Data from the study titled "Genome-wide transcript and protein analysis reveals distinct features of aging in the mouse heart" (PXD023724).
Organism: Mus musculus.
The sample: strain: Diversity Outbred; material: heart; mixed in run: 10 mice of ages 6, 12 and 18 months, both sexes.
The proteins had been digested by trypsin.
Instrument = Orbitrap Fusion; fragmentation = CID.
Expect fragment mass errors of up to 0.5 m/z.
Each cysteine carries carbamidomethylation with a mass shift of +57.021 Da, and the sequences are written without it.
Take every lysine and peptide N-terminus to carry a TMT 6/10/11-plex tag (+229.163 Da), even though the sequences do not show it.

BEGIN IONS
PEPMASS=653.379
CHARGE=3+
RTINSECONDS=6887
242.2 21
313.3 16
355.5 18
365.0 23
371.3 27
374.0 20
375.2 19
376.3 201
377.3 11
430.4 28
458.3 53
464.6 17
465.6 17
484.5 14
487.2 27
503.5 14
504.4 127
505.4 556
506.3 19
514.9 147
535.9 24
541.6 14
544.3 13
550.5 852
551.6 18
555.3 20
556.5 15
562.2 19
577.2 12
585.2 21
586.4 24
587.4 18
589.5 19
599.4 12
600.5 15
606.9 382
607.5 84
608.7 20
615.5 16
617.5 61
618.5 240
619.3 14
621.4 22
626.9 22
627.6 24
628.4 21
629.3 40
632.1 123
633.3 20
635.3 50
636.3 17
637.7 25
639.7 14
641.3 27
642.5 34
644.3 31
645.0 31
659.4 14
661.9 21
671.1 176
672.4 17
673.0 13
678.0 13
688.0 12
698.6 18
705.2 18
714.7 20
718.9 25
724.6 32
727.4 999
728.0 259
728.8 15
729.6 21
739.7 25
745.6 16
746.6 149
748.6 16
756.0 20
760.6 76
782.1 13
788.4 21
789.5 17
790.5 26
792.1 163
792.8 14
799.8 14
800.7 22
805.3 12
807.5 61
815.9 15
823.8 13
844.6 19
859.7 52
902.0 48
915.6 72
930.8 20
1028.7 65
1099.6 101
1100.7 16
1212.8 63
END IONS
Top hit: IEDEQALALQLQ(deam)K, probability 85%; IEDEQALALQ(deam)LQK, probability 10%
Share of listed intensity explained: 67%
Cleavages seen: 7 of 12
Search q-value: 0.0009
From protein: Myosin-6 (Myh6, Q02566)
Organism: Mus musculus
Measured neutral mass: 1957.115 Da
Residues the ladder does not order: I1-A6
Identified fragments (top candidate): 376.3 [y1], 505.4 [y2], 618.5 [y3], 746.6 [y4], 374.0 [y4(2+)], 859.7 [y5], 430.4 [y5(2+)], 915.6 [b6], 458.3 [b6(2+)], 1028.7 [b7], 514.9 [b7(2+)], 1099.6 [b8], 550.5 [b8(2+)], 1212.8 [b9], 606.9 [b9(2+)], 671.1 [b10(2+)], 727.4 [b11(2+)], 792.1 [b12(2+)], 729.6 [y4-NH3], 377.3 [y1+i], 506.3 [y2+i], 619.3 [y3+i], 1100.7 [b8+i]